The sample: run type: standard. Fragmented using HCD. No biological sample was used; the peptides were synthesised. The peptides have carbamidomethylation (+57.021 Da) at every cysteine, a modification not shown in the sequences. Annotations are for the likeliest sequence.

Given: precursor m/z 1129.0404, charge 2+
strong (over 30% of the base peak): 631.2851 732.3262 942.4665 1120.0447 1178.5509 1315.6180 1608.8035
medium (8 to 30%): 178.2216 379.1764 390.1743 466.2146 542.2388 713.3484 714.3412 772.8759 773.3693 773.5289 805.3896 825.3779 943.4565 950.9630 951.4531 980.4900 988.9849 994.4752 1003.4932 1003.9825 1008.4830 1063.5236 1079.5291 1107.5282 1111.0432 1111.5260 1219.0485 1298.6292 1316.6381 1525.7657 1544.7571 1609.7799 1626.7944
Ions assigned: y(6) at 631.2851 | b(10) at 1178.5509 | y(9) at 942.4665 | p-H2O²⁺ at 1120.0447 | b(14)-H2O at 1608.8035 | y(7) at 732.3262 | b(11) at 1315.6180 | y(10) at 1079.5291 | y(14) at 1544.7571 | b(14)-NH3 at 1609.7799 | y(17)²⁺ at 950.9630 | y(14)²⁺ at 772.8759 | int PGSHY at 542.2388 | b(13) at 1525.7657 | y(3) at 390.1743 | b(9) at 1063.5236 | int DHRG at 466.2146 | b(14)-NH3²⁺ at 805.3896 | b(18)-NH3²⁺ at 994.4752 | b(6) at 713.3484 | y(18)²⁺ at 1008.4830 | b(14) at 1626.7944 | int PGSH at 379.1764
Putative peptide: LQDQLDHRGDHPLTPGSHYA, probability 90%
Mass error: -0.4 ppm